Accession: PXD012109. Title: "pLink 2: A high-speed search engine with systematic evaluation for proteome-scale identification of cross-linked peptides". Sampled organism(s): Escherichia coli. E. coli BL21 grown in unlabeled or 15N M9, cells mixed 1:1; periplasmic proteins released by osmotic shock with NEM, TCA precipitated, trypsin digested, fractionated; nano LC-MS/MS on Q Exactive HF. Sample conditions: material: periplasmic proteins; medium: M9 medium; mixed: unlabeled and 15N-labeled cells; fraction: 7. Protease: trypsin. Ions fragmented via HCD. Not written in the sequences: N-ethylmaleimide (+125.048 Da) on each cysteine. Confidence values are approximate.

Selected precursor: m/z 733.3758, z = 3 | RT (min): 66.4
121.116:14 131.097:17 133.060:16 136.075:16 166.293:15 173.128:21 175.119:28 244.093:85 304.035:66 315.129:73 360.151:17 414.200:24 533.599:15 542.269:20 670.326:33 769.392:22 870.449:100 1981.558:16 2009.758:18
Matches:
  DQAVLIEPFDTVTVQGFYR | very likely, 90%
PTMs: none; Share of listed intensity explained: 65%; Bond coverage: 8 of 18; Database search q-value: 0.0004; Taxon: Escherichia coli
What each peak is: immonium Y (136.075); y1 (175.119); b2 (244.093); b3 (315.129); b4 (414.200); y4 (542.269); y5 (670.326); y6 (769.392); y7 (870.449)